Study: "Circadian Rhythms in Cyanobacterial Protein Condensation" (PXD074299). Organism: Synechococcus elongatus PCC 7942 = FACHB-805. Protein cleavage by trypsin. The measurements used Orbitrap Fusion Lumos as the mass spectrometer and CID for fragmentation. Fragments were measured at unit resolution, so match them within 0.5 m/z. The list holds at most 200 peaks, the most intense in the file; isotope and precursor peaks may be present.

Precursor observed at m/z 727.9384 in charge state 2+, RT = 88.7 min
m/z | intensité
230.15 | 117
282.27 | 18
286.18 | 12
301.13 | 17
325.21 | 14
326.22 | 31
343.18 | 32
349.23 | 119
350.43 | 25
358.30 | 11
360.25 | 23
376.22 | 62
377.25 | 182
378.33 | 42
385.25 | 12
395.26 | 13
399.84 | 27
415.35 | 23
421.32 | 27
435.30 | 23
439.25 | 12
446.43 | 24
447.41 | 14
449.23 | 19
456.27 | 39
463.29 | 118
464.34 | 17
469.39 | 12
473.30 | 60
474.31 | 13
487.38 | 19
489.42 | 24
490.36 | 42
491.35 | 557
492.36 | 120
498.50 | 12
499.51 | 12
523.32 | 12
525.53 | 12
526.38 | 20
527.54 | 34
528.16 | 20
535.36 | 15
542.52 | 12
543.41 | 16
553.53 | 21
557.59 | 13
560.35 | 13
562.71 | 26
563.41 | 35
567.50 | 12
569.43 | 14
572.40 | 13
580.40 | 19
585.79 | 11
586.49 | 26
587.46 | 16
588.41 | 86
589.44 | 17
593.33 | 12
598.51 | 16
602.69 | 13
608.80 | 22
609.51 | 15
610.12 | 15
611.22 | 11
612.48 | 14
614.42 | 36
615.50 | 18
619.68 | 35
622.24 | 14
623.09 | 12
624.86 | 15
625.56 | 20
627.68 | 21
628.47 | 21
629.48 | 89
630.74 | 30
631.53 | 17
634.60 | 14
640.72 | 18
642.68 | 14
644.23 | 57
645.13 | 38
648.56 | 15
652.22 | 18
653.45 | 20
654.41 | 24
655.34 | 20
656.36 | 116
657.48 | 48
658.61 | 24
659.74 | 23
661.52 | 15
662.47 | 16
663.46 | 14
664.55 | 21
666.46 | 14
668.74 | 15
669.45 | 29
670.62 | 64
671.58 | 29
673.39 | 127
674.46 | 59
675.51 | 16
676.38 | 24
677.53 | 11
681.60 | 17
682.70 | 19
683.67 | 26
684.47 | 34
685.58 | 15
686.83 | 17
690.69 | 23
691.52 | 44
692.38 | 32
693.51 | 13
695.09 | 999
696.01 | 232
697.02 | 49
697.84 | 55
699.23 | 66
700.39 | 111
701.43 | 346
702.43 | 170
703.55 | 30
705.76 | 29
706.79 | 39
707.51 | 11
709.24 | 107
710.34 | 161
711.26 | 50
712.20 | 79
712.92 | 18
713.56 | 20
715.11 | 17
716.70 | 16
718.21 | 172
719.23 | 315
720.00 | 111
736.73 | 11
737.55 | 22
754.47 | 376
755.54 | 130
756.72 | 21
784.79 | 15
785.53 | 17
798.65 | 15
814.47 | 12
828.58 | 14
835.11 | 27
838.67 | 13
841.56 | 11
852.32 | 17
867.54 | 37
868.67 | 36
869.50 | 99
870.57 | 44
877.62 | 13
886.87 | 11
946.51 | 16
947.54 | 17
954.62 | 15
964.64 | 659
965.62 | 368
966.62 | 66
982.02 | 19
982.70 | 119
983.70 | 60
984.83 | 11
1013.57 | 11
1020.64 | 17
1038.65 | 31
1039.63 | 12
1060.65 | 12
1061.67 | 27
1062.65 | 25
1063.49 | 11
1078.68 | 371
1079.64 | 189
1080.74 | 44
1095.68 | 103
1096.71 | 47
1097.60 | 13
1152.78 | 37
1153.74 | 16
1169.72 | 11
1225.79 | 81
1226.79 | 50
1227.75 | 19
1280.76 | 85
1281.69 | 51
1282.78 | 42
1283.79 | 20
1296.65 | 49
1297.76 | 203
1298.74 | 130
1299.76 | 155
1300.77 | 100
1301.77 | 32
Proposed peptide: [+229.1629]-FNPLPALLGQR - 99%
Modifications: a TMT 6/10/11-plex tag on the N-terminus
Chemical formula: C65[13C]4H112N17[15N]O16
Monoisotopic mass: 1453.8608 Da
Error: +1.0 ppm
Cleavages seen: 9 of 10
Observed mass: 1453.862 Da
Order not shown by the fragments: P5-A6
Fragment annotation: 964.64 is y9 | 491.35 is b2 | 754.47 is y7 | 1078.68 is y10 | 965.62 is y9 M+1 | 701.43 is b4 | 719.23 is prec-H2O^2 | 1079.64 is y10 M+1 | 377.25 is b1 | 702.43 is b4 M+1 | 755.54 is y7 M+1 | 673.39 is a4 | 492.36 is b2 M+1 | 982.70 is b7 | 349.23 is a1 | 463.29 is a2 | 1095.68 is b8 | 869.50 is b6 | 588.41 is b3 | 1280.76 is b10 | 983.70 is b7 M+1 | 1281.69 is b10 M+1 | 1096.71 is b8 M+1 | 870.57 is b6 M+1 | 378.33 is b1 M+1 | 456.27 is y4-NH3 | 1152.78 is b9 | 867.54 is y8 | 684.47 is b4-NH3 | 343.18 is y3-NH3 | 1061.67 is y10-NH3 | 586.49 is y5 | 360.25 is y3 | 589.44 is b3 M+1 | 1153.74 is b9 M+1 | 685.58 is b4-NH3 M+1